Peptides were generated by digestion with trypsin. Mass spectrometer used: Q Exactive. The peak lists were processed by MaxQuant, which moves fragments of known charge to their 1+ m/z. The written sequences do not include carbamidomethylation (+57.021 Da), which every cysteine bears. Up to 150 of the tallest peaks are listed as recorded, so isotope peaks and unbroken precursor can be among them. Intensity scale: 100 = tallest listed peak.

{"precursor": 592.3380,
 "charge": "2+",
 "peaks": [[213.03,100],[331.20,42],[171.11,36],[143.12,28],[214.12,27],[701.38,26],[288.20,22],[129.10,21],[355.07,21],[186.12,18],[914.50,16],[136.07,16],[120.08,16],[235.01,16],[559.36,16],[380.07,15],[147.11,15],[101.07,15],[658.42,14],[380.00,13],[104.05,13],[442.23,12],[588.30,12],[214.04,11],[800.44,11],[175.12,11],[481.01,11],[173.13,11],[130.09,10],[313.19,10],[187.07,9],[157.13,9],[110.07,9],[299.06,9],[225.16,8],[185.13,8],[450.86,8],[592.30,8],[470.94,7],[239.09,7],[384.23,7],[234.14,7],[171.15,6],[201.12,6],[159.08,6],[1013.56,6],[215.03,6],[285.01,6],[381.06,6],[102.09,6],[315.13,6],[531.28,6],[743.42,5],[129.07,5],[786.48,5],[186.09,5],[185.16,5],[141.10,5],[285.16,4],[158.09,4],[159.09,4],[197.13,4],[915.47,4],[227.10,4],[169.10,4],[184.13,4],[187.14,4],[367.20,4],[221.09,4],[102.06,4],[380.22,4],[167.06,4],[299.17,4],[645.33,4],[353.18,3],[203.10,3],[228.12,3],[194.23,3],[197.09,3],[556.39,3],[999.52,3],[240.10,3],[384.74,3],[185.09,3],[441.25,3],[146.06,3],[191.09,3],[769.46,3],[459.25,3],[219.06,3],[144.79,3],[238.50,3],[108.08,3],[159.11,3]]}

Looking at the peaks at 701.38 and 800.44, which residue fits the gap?
gap=99.06; residue=valine (V); residue mass=99.07

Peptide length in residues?
11 amino acid residues.

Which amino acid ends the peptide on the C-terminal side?
K, that is, lysine.

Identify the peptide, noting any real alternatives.
VAVNVLEQPSK
Match confidence: 0.99

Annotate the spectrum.
331.20: y3 | 171.11: b2 | 143.12: a2 | 701.38: y6 | 129.10: y1-H2O | 914.50: y8 | 147.11: y1 | 101.07: Imm-Q | 442.23: y4-NH3 | 588.30: y5 | 800.44: y7 | 130.09: y1-NH3 | 313.19: y3-H2O | 384.23: b4 | 234.14: y2 | 1013.56: y9 | 285.16: int(AVN) | 367.20: b4-NH3 | 102.06: Imm-E | 441.25: y4-H2O | 459.25: y4

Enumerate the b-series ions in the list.
b2 and b4.

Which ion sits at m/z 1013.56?
m/z 1013.56 is due to y9, that is, the last 9 residues (VNVLEQPSK), charge 1+.